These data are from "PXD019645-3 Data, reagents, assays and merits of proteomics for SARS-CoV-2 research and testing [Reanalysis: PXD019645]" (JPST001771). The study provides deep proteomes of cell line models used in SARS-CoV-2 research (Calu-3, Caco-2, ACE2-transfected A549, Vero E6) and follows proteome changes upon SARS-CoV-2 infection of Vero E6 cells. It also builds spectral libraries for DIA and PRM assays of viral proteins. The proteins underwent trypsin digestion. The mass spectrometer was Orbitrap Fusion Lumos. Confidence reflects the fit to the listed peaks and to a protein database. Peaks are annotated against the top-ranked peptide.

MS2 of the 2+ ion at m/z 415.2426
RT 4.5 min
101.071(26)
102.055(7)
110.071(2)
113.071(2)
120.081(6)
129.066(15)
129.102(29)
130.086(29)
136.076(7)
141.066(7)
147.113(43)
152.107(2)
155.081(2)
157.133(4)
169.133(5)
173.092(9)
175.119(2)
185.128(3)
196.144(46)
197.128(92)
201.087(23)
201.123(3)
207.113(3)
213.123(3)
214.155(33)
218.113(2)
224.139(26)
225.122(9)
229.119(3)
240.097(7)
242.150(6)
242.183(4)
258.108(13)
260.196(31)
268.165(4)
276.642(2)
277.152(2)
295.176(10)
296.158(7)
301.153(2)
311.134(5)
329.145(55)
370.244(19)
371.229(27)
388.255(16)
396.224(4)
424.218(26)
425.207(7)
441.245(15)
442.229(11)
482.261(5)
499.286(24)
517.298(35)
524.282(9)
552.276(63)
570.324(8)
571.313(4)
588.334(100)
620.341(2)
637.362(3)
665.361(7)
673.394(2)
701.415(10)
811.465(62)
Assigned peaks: 101.07: a1; 102.06: immonium E; 129.10: y1-H2O; 130.09: y1-NH3; 147.11: y1; 157.13: internal LA-CO; 173.09: internal AE-CO; 185.13: internal LA; 201.09: internal AE; 214.16: a2; 224.14: b2-H2O; 225.12: b2-NH3; 240.10: internal EQ-H2O; 242.15: b2; 258.11: internal EQ; 260.20: y2; 295.18: b3-H2O; 296.16: b3-NH3; 311.13: internal AEQ-H2O; 329.15: internal AEQ; 370.24: y3-H2O; 371.23: y3-NH3; 388.26: y3; 424.22: b4-H2O; 425.21: b4-NH3; 442.23: b4; 499.29: y4-H2O; 517.30: y4; 552.28: b5-H2O; 570.32: y5-H2O; 571.31: y5-NH3; 588.33: y5; 665.36: b6-H2O; 701.42: y6
Putative peptide: QLAEQIK
Reliability: 99%
Next best: none
Mods: none
Monoisotopic mass: 828.4705 Da
Mass error: +0.2 ppm
Bonds covered: 6 of 6
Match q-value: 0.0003
Neutral mass: 828.471 Da